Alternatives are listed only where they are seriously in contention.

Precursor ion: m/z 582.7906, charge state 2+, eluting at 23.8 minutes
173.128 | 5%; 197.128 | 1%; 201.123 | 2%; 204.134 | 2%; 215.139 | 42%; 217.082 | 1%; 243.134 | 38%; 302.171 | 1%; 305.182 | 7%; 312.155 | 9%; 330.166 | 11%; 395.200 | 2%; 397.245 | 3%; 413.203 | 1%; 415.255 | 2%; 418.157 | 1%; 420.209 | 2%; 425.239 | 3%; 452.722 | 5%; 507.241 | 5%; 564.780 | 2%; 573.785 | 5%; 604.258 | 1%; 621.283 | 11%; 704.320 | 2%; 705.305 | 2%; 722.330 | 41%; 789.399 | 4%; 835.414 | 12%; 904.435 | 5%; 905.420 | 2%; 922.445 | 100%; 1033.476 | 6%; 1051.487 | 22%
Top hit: IESITNSDTGK
Probability correct: 99%
Modifications: none
Theoretical neutral mass: 1163.5670 Da
Mass error: -0.3 ppm
Bonds covered: 9 of 10
Measured neutral mass: 1163.567 Da
Assignments:
| m/z | ion |
|---|---|
| 173.128 | int SI-28 |
| 201.123 | int SI |
| 204.134 | y2 |
| 215.139 | a2 |
| 217.082 | int ES |
| 243.134 | b2 |
| 302.171 | a3 |
| 305.182 | y3 |
| 312.155 | b3-18 |
| 330.166 | b3 |
| 418.157 | int TNSD |
| 420.209 | y4 |
| 425.239 | b4-18 |
| 452.722 | y9-18^2+ |
| 507.241 | y5 |
| 573.785 | precursor-18^2+ |
| 604.258 | y6-17 |
| 621.283 | y6 |
| 704.320 | y7-18 |
| 705.305 | y7-17 |
| 722.330 | y7 |
| 835.414 | y8 |
| 904.435 | y9-18 |
| 905.420 | y9-17 |
| 922.445 | y9 |
| 1033.476 | y10-18 |
| 1051.487 | y10 |

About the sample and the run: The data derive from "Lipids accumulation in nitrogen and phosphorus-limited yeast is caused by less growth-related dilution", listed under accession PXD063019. The study covers Yarrowia lipolytica and Rhodotorula toruloides. Recorded for this sample: strain: IFO0880; material: cells; method: label-free data-dependent acquisition, Orbitrap Fusion Lumos. Proteolytic enzyme: trypsin. Acquired with HCD fragmentation.